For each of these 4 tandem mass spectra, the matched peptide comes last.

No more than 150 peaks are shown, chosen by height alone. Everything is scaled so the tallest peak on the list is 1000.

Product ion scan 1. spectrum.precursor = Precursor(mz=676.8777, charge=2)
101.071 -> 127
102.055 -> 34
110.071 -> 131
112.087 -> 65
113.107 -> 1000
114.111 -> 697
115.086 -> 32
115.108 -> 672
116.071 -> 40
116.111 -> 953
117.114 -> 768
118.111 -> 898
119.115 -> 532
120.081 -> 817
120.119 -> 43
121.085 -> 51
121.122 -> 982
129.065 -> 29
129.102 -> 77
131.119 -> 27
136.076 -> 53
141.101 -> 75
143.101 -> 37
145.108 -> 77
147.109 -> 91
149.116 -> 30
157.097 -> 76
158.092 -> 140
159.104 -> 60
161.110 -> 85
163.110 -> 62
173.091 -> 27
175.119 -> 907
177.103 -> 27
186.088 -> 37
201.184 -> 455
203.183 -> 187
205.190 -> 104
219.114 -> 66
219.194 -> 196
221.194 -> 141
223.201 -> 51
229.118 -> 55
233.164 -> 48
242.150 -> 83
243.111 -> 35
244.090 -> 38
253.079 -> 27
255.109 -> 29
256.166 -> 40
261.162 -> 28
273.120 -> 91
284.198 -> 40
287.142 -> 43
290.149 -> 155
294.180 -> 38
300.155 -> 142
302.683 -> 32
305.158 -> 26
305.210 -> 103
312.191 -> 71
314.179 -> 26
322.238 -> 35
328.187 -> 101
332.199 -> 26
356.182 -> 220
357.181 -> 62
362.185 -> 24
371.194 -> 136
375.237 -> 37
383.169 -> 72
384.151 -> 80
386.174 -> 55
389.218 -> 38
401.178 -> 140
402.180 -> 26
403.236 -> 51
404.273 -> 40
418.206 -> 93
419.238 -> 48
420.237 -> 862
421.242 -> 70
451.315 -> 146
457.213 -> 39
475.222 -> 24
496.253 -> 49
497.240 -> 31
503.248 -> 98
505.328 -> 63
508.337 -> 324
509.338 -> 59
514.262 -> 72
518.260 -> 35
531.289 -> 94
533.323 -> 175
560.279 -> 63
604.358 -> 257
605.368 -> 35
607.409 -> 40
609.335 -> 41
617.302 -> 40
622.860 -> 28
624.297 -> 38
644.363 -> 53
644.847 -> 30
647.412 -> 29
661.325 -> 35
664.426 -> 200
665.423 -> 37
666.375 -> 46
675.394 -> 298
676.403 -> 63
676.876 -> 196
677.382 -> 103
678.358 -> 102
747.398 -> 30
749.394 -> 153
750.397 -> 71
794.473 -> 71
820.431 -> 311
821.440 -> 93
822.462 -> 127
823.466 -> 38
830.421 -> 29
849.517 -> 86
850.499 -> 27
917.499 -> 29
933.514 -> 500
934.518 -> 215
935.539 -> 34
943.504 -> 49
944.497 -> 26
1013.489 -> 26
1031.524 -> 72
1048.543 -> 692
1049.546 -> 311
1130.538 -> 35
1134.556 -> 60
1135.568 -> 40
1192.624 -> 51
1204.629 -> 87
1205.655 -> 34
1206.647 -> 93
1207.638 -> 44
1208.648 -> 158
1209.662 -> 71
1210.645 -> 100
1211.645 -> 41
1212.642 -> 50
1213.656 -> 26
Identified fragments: 175.119 = y1 +R | 290.149 = y2 +D | 418.206 = y3 +Q | 531.289 = y4 +L | 749.394 = y6 +AF | 820.431 = y7 +A | 933.514 = y8 +I | 420.237 = b1 +(itraq8)-D | 533.323 = b2 +I | 604.358 = b3 +A | 822.462 = b5 +AF | 935.539 = b6 +L | 158.092 = y1-NH3 | 273.120 = y2-NH3 | 401.178 = y3-NH3 | 514.262 = y4-NH3 | 661.325 = y5-NH3 | 505.328 = a2 | 794.473 = a5 | 676.876 = parent 2+ | 256.166 = internal IAA | 332.199 = internal AFL | 389.218 = internal FLQ | 403.236 = internal IAAF | 101.071 = immonium Q | 112.087 = immonium R-NH3 | 305.210 = cleaved tag | 113.107 = tag reporter | 114.111 = tag reporter | 115.108 = tag reporter | 116.111 = tag reporter | 117.114 = tag reporter | 118.111 = tag reporter | 119.115 = tag reporter | 120.119 = tag reporter | 121.122 = tag reporter | 402.180 = y3-NH3 iso1 | 421.242 = b1 iso1 | 677.382 = parent 2+ iso1 | 750.397 = y6 iso1 | 821.440 = y7 iso1 | 823.466 = b5 iso1 | 934.518 = y8 iso1
Sequences that fit:
1) (itraq8)-DIAAFLQDR - 99%

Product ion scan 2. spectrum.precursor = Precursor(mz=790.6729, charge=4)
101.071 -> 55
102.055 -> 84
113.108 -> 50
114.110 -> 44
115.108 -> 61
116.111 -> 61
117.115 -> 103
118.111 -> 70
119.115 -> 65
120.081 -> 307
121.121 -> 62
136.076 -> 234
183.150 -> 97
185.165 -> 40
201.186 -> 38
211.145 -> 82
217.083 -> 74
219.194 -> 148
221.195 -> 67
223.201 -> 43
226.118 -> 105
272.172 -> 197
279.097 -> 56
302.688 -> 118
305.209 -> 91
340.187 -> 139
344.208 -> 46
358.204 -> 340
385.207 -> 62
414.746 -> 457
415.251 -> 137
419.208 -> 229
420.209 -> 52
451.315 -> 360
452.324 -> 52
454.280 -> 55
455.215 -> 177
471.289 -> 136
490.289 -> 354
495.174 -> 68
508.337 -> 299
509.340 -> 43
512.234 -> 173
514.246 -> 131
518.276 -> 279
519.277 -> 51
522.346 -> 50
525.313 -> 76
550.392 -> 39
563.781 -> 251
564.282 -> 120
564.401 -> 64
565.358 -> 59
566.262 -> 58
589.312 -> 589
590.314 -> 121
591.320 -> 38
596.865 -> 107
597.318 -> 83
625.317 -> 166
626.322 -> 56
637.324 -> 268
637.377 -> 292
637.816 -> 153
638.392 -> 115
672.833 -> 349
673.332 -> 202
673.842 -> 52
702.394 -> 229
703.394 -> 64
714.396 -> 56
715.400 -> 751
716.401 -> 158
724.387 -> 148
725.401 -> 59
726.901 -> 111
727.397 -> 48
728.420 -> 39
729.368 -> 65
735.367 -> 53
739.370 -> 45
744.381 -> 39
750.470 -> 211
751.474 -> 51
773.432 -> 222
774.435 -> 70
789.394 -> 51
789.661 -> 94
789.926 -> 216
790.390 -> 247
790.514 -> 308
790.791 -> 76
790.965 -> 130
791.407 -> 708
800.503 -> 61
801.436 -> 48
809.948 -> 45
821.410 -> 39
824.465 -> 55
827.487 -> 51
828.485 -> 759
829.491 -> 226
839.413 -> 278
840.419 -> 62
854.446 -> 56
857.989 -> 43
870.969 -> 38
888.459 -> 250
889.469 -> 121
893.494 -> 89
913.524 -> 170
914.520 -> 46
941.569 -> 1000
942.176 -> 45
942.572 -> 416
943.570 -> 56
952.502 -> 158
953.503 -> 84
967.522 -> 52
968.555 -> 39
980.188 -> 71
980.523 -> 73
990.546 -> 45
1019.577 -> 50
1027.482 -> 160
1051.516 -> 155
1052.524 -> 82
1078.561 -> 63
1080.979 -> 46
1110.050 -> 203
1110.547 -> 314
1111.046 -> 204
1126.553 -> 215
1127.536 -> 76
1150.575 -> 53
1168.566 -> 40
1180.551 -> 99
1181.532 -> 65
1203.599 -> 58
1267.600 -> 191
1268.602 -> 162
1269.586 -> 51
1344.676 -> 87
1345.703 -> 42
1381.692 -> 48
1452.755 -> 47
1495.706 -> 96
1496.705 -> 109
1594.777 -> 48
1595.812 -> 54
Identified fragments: 272.172 = y2 +PR | 419.208 = y3 +M(ox) | 518.276 = y4 +V | 589.312 = y5 +A | 702.394 = y6 +I | 773.432 = y7 +A | 888.459 = y8 +D | 1051.516 = y9 +Y | 1180.551 = y10 +E | 1267.600 = y11 +S | 1495.706 = y13 +DI | 1594.777 = y14 +V | 854.446 = y15 2+ +L | 1110.050 = y20 2+ | 490.289 = b2 +(itraq8)-NA | 715.400 = b4 +PQ | 828.485 = b5 +L | 941.569 = b6 +L | 525.313 = y5-CH4SO | 824.465 = y8-CH4SO | 1203.599 = y11-CH4SO | 340.187 = internal PLE | 385.207 = internal DGLV | 455.215 = internal PLED | 495.174 = internal SEYD | 512.234 = internal PLEDG | 625.317 = internal PLEDGL | 101.071 = immonium Q | 102.055 = immonium E | 136.076 = immonium Y | 113.108 = tag reporter | 114.110 = tag reporter | 115.108 = tag reporter | 116.111 = tag reporter | 117.115 = tag reporter | 118.111 = tag reporter | 119.115 = tag reporter | 121.121 = tag reporter | 420.209 = y3 iso1 | 519.277 = y4 iso1 | 590.314 = y5 iso1 | 591.320 = y5 iso2 | 626.322 = internal PLEDGL iso1 | 703.394 = y6 iso1 | 716.401 = b4 iso1 | 774.435 = y7 iso1 | 829.491 = b5 iso1 | 889.469 = y8 iso1 | 942.572 = b6 iso1 | 943.570 = b6 iso2 | 1052.524 = y9 iso1 | 1110.547 = y20 2+ iso1 | 1111.046 = y20 2+ iso2 | 1268.602 = y11 iso1 | 1496.705 = y13 iso1
Sequences that fit:
1) (itraq8)-NAPQLLPLEDGLVDISEYDAIAVM(ox)PR - 99%

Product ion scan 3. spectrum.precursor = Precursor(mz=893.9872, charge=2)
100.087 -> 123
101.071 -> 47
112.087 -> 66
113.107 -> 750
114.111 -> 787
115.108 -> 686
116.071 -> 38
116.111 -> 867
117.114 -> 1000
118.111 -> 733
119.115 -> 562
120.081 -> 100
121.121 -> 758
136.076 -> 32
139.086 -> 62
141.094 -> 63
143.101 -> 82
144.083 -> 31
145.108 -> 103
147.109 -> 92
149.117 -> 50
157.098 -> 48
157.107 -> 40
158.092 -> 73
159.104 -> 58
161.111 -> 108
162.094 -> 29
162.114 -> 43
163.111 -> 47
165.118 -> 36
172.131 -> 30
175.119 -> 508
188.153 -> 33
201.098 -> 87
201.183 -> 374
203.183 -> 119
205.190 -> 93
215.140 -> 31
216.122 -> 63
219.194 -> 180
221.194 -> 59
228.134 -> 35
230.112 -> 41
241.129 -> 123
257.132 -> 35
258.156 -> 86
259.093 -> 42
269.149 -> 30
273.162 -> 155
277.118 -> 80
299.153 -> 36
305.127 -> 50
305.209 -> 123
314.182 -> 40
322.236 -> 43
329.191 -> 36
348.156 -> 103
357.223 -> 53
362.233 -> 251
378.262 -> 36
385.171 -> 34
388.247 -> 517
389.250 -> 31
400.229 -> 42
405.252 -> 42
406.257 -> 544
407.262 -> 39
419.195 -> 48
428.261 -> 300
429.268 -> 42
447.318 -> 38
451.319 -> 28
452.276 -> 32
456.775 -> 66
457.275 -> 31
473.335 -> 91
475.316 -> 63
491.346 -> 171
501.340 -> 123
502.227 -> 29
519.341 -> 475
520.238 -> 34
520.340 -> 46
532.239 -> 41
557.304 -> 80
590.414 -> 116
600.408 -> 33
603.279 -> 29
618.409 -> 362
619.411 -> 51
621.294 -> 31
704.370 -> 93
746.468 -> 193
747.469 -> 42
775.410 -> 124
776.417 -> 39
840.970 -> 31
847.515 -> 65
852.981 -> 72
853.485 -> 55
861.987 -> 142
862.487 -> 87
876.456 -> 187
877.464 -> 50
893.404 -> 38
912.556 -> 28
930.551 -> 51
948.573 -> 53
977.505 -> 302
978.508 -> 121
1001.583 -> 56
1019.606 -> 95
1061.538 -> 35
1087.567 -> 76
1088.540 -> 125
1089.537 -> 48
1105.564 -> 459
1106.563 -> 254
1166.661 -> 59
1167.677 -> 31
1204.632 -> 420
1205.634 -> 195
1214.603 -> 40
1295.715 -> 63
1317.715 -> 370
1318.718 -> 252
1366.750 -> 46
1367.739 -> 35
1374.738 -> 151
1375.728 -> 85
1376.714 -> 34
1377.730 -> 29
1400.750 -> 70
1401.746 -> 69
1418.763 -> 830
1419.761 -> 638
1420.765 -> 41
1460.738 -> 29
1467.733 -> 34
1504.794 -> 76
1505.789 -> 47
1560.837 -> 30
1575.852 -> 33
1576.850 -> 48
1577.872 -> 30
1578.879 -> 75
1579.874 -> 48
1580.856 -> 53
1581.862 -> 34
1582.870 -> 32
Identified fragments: 175.119 = y1 +R | 621.294 = y5 | 406.257 = b1 +(itraq8)-T | 519.341 = b2 +L | 618.409 = b3 +V | 746.468 = b4 +Q | 847.515 = b5 +T | 948.573 = b6 +T | 1019.606 = b7 +A | 1166.661 = b8 +F | 1295.715 = b9 +E | 1366.750 = b10 +A | 157.107 = y1-H2O | 158.092 = y1-NH3 | 258.156 = y2-CH4SO | 305.127 = y2-NH3 | 357.223 = y3-CH4SO | 428.261 = y4-CH4SO | 557.304 = y5-CH4SO | 603.279 = y5-H2O | 704.370 = y6-CH4SO | 775.410 = y7-CH4SO | 876.456 = y8-CH4SO | 977.505 = y9-CH4SO | 1105.564 = y10-CH4SO | 1204.632 = y11-CH4SO | 1317.715 = y12-CH4SO | 501.340 = b2-H2O | 600.408 = b3-H2O | 930.551 = b6-H2O | 1001.583 = b7-H2O | 378.262 = a1 | 491.346 = a2 | 590.414 = a3 | 861.987 = parent-CH4SO 2+ | 348.156 = internal AFE | 101.071 = immonium Q | 112.087 = immonium R-NH3 | 305.209 = cleaved tag | 113.107 = tag reporter | 114.111 = tag reporter | 115.108 = tag reporter | 116.111 = tag reporter | 117.114 = tag reporter | 118.111 = tag reporter | 119.115 = tag reporter | 121.121 = tag reporter | 407.262 = b1 iso1 | 429.268 = y4-CH4SO iso1 | 520.340 = b2 iso1 | 619.411 = b3 iso1 | 747.469 = b4 iso1 | 776.417 = y7-CH4SO iso1 | 862.487 = parent-CH4SO 2+ iso1 | 877.464 = y8-CH4SO iso1 | 978.508 = y9-CH4SO iso1 | 1106.563 = y10-CH4SO iso1 | 1205.634 = y11-CH4SO iso1 | 1318.718 = y12-CH4SO iso1
Sequences that fit:
1) (itraq8)-TLVQTTAFEAVM(ox)R - 99%

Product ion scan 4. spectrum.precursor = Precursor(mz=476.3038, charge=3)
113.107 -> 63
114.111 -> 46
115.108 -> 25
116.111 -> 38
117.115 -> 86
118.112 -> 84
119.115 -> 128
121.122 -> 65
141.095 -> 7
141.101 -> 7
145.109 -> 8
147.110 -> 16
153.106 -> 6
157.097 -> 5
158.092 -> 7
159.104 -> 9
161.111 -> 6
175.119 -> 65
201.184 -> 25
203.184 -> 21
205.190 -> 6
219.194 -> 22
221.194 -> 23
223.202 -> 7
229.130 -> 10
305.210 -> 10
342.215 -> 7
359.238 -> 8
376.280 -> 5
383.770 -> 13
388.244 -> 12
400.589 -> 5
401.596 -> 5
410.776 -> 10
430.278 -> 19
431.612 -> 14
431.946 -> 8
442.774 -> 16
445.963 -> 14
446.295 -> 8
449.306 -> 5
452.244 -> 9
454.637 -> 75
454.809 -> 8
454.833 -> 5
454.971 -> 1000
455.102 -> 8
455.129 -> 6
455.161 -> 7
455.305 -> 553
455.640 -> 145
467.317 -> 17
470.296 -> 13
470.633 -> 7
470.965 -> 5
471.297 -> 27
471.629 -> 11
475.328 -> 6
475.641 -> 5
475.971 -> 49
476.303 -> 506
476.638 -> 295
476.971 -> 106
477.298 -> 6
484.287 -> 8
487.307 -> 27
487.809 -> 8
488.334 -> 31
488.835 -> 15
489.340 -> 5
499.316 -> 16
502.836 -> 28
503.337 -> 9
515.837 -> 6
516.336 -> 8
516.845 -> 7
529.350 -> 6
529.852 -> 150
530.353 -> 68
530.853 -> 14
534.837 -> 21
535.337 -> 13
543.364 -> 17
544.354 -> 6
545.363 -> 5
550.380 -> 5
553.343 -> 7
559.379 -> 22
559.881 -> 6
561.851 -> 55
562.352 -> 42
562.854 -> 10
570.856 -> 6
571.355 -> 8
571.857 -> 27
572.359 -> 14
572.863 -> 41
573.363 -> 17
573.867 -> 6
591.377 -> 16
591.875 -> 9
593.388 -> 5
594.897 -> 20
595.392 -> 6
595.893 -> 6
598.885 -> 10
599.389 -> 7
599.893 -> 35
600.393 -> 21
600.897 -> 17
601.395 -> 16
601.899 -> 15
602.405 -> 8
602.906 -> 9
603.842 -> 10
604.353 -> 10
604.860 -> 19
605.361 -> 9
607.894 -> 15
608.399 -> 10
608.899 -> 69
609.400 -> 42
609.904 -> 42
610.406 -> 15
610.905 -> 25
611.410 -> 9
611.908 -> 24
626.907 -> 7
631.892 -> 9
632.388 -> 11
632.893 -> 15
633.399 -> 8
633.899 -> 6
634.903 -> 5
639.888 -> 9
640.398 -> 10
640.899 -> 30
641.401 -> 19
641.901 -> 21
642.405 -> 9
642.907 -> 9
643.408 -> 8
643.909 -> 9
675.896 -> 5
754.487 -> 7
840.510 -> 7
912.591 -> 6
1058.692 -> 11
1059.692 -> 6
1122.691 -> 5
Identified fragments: 175.119 = y1 +R | 359.238 = y3 +LA | 430.278 = y4 +A | 543.364 = y5 +L | 488.334 = y6 2+ +K(itraq8) | 452.244 = b1 +(itraq8)-M(ox) | 442.774 = b2 2+ +K(itraq8) | 499.316 = b3 2+ +L | 534.837 = b4 2+ +A | 591.377 = b5 2+ +L | 626.907 = b6 2+ +A | 158.092 = y1-NH3 | 229.130 = y2-NH3 | 342.215 = y3-NH3 | 454.971 = parent-CH4SO 3+ | 470.296 = parent-H2O 3+ | 476.303 = parent 3+ | 305.210 = cleaved tag | 113.107 = tag reporter | 114.111 = tag reporter | 115.108 = tag reporter | 116.111 = tag reporter | 117.115 = tag reporter | 118.112 = tag reporter | 119.115 = tag reporter | 121.122 = tag reporter | 470.633 = parent-H2O 3+ iso1 | 470.965 = parent-H2O 3+ iso2 | 476.638 = parent 3+ iso1 | 476.971 = parent 3+ iso2 | 488.835 = y6 2+ iso1 | 489.340 = y6 2+ iso2 | 535.337 = b4 2+ iso1 | 591.875 = b5 2+ iso1
Sequences that fit:
1) (itraq8)-M(ox)K(itraq8)LALAR - 90%

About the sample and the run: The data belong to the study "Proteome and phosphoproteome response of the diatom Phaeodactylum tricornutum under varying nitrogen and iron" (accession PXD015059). The sample under study is from Phaeodactylum tricornutum. The protein sample was treated with trypsin for digestion. Recorded on LTQ Orbitrap Velos.